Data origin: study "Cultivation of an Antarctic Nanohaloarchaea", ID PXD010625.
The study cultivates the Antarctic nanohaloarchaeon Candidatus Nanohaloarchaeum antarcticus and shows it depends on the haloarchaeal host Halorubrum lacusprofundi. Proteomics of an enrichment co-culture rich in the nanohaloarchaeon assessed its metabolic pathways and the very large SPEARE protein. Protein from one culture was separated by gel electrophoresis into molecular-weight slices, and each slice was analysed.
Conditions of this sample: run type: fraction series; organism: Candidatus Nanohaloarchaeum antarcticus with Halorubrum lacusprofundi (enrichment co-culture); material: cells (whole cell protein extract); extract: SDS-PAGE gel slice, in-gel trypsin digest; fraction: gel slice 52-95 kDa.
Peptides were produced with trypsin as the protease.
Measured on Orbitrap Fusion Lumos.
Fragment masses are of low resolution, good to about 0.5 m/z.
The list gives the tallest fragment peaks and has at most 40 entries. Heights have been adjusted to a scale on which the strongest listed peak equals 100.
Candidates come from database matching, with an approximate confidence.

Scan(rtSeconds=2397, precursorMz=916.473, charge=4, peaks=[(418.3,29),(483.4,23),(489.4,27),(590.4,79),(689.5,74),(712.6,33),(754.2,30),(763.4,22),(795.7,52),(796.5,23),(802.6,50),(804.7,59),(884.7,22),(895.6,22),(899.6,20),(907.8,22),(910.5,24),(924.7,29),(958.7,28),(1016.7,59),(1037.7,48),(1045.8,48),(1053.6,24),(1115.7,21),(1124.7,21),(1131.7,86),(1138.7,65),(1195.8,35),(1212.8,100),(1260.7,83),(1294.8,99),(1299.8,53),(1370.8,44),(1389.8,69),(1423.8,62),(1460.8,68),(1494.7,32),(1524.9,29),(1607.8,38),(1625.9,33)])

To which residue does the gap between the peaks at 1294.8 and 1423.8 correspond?
Here the gap is 129.0, a match for glutamate (E) with its residue mass of 129.0.

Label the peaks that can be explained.
y(4)	418.3
b(5)	483.4
y(5)	489.4
y(6)	590.4
y(7)	689.5
b(14)²⁺	712.6
b(15)²⁺	763.4
y(8)	802.6
y(9)-H2O	899.6
b(9)	924.7
y(10)	1016.7
b(10)	1037.7
b(20)²⁺	1045.8
y(11)	1131.7
b(11)	1138.7
b(12)	1195.8
y(12)	1260.7
b(13)	1294.8
y(13)	1389.8
b(14)	1423.8
y(14)	1460.8
b(15)	1524.9
b(16)	1625.9

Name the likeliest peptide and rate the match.
VAAQLLDGRITGVETTYEGDIAEEDVDLVTASALK
Estimated probability: 99%
Runners-up: none in contention

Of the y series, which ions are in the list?
y4, y5, y6, y7, y8, y10, y11, y12, y13 and y14.

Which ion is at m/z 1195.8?
The signal at m/z 1195.8 corresponds to b(12), namely the first 12 residues (VAAQLLDGRITG), charge 1+.

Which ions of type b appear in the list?
b5, b9, b10, b11, b12, b13, b14, b15, b16 and b20.